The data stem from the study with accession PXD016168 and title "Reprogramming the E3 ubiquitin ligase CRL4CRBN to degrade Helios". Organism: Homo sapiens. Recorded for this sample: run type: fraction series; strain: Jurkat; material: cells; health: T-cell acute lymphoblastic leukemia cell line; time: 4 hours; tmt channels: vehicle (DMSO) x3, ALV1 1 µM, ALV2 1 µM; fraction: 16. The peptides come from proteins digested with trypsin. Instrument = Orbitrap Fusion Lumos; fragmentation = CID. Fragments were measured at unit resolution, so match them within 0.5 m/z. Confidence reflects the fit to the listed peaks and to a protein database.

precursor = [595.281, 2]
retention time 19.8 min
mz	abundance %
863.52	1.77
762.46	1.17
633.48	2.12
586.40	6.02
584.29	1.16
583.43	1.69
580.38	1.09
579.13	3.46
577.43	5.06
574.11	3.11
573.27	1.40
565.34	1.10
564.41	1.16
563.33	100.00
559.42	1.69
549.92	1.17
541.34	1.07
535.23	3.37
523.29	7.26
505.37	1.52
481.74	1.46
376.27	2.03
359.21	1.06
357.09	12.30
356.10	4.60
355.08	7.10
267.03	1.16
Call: (tmt)-EFTM(ox)TC(cam)R [90%]
Mods: a TMT 6/10/11-plex tag on the N-terminus, oxidation on M4 and carbamidomethylation on C6
Chemical formula: C46[13C]4H81N12[15N]O16S2
Theoretical neutral mass: 1188.5470 Da
Cleavages seen: 0 of 6
From protein: RISC-loading complex subunit TARBP2 (TARBP2, Q15633)
Location: 191-197
Measured neutral mass: 1188.547 Da
Assignments:
* 579.13 = a3
* 586.40 = parent-H2O^2+